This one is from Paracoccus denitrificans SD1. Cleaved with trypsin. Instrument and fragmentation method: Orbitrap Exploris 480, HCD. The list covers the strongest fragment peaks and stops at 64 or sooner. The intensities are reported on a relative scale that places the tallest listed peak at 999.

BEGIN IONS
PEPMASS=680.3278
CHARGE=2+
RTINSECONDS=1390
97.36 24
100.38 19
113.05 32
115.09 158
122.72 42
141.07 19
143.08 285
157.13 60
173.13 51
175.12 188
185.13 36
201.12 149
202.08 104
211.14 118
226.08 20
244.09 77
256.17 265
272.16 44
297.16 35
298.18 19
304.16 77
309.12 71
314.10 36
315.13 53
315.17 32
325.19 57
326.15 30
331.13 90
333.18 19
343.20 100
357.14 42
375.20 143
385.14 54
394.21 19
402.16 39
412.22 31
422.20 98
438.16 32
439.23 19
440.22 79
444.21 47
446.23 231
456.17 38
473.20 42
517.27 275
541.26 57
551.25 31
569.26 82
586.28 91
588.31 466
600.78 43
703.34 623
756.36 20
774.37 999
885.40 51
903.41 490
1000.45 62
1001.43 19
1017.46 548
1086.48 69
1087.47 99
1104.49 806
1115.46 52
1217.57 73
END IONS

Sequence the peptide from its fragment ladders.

The neutral mass calculated from the precursor m/z 680.3278 and charge 2+ is 1358.641 Da.

With water plus a proton (19.018) as the starting point, the y ladder from the C-terminus reads:
y1 175.12: +156.10 = R
y2 304.16: +129.04 = E
y3 375.20: +71.04 = A
y4 446.23: +71.03 = A
y5 517.27: +71.04 = A
y6 588.31: +71.04 = A
y7 703.34: +115.03 = D
y8 774.37: +71.03 = A
y9 903.41: +129.04 = E
y10 1017.46: +114.05 = N
y11 1104.49: +87.03 = S
y12 1217.57: +113.08 = L/I
Gap between the last y ion and the whole peptide (MH+): 142.08 = a mass that would fit A + A

Reading from the N-terminal end, the b series starts at a proton (1.007):
b2 143.08: +142.07 = a mass that would fit A + A
b3 256.17: +113.09 = L/I
b4 343.20: +87.03 = S
b6 586.28: +243.08 = possibly D + Q, or E + N (order not shown)

That gives [142.07 Da]LSNEADAAAAER; these steps do not settle the rest. L stands for leucine or isoleucine, which have the same mass.

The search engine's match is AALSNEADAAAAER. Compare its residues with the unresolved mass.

- AA: calculated 142.074, observed 142.07
The peptide's calculated mass is 1358.643 Da.

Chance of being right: 99%
Identified fragments: 774.37 [y8]; 1104.49 [y11]; 703.34 [y7]; 1017.46 [y10]; 903.41 [y9]; 588.31 [y6]; 143.08 [b2]; 517.27 [y5]; 256.17 [b3]; 446.23 [y4]; 175.12 [y1]; 115.09 [a2]; 201.12 [internal LS]; 375.20 [y3]; 202.08 [internal SN]; 343.20 [b4]; 1087.47 [y11-NH3]; 586.28 [b6]; 331.13 [internal SNE]; 569.26 [b6-NH3]; 440.22 [b5-NH3]; 244.09 [internal NE]; 304.16 [y2]; 1217.57 [y12]; 1086.48 [y11-H2O]; 157.13 [internal AL-CO]; 325.19 [b4-H2O]; 315.13 [internal NEA]; 173.13 [internal LS-CO]; 885.40 [y9-H2O]; 444.21 [internal LSNE]; 272.16 [internal ALS]; 600.78 [y12-NH3++]; 402.16 [internal SNEA]; 185.13 [internal AL]; 297.16 [internal LSN-H2O]; 315.17 [internal LSN]; 756.36 [y8-H2O]; 226.08 [internal NE-H2O]; 439.23 [b5-H2O]